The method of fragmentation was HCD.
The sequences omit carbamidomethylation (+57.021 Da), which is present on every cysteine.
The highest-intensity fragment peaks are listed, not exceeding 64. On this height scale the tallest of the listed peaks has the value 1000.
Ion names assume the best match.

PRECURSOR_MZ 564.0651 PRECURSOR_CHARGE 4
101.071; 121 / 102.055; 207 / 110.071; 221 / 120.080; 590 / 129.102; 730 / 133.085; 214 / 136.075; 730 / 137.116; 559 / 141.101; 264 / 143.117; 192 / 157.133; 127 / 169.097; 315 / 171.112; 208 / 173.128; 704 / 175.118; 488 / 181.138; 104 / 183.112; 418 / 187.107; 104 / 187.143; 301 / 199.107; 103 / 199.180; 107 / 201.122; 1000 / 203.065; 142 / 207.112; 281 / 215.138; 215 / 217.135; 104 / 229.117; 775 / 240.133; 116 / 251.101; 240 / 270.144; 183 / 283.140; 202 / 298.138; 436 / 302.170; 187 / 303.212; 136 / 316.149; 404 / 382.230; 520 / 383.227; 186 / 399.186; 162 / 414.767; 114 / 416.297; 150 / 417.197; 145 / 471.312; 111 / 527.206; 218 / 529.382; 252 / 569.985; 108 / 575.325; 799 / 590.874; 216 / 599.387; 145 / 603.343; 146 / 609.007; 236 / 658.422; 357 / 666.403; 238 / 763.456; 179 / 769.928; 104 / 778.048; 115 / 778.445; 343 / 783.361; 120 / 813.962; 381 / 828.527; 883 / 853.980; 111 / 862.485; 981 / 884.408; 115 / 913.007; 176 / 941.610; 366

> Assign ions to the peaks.
175.118: y1
303.212: y2
416.297: y3
529.382: y4
658.422: y5
828.527: y7
414.767: y7^2
941.610: y8
471.312: y8^2
599.387: y10^2
778.445: y13^2
813.962: y14^2
862.485: y15^2
575.325: y15^3
913.007: y16^2
609.007: y16^3
229.117: b2
316.149: b3
590.874: y10-NH3^2
769.928: y13-NH3^2
853.980: y15-NH3^2
298.138: b3-H2O
201.122: a2
141.101: internal-PA-CO
143.117: internal-IG-CO
169.097: internal-PA
171.112: internal-IG
187.143: internal-LT-CO
199.107: internal-TP
203.065: internal-DS
215.138: internal-LT
270.144: internal-TPA
283.140: internal-PAN
302.170: internal-SLT
383.227: internal-LTPA
417.197: internal-DSLT
527.206: internal-PANED
101.071: immonium Q
102.055: immonium E

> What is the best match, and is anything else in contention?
{"LDSLTPANEDQKIGIEIIKR": 0.99}

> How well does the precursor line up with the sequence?
That is an error of -2.8 ppm, since the calculated m/z is 564.0667.